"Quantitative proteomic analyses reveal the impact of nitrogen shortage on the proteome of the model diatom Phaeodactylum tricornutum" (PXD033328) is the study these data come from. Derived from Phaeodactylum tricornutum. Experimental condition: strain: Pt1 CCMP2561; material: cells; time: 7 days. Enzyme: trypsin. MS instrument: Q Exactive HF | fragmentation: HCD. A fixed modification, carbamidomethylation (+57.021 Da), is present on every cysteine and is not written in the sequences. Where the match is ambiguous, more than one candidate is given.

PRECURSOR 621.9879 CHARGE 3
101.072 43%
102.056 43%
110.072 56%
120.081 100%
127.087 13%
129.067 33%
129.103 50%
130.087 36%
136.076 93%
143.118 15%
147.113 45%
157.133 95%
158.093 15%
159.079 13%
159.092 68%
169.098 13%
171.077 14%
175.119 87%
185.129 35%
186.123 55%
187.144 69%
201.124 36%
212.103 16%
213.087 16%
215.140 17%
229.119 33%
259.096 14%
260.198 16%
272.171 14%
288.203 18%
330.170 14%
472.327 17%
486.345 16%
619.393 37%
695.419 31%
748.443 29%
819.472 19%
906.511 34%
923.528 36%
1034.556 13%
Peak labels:
| m/z | ion |
|---|---|
| 175.119 | y_1 +R |
| 288.203 | y_2 +L |
| 472.327 | y_4 +AL |
| 619.393 | y_5 +F |
| 748.443 | y_6 +E |
| 819.472 | y_7 +A |
| 906.511 | y_8 +S |
| 1034.556 | y_9 +Q |
| 185.129 | b_2 +AI |
| 158.093 | y_1-NH3 |
| 157.133 | a_2 |
| 101.072 | Q immonium |
| 102.056 | E immonium |
| 120.081 | F immonium |
Peptide: AIEEASTQQSAEFALLR (0.99)
Chemical formula: C80H130N22O29; Theoretical neutral mass: 1862.9374 Da; Mass error: +2.4 ppm; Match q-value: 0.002; Protein match: PX domain-containing protein (PHATRDRAFT_45401, B7FXK1); Organism: Phaeodactylum tricornutum; Measured neutral mass: 1862.942 Da